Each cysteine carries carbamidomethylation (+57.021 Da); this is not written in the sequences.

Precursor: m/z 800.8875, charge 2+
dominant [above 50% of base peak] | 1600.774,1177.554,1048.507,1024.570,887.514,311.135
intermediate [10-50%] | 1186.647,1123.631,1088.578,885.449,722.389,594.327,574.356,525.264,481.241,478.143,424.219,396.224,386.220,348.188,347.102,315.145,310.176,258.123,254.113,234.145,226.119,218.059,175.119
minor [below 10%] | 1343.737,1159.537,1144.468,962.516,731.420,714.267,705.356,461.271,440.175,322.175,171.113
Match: N[-17.0265]GVGIEYYQLGNYK
Conf.: moderate, 70%
Neutral mass: 1599.760 Da
Fragment ions:
- GI internal, 171.11
- a3, 226.12
- b3, 254.11
- y2, 310.18
- b4, 311.14
- a5, 396.22
- b5, 424.22
- y4, 481.24
- y5, 594.33
- y6-NH3, 705.36
- y6, 722.39
- y7, 885.45
- y8, 1048.51
- b11-H2O, 1159.54
- b11, 1177.55
- precursor, 1600.77

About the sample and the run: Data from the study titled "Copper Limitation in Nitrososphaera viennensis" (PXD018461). Source organism: Nitrososphaera viennensis EN76. Sample details: strain: EN76; material: cells; treatment: copper limitation (TETA chelator); time: 13 days; extract: TRIzol protein extract. Digestion enzyme: trypsin. Instrument for these spectra: Q Exactive Plus. Where isotope peaks gave a fragment's charge, it was converted to its singly charged m/z.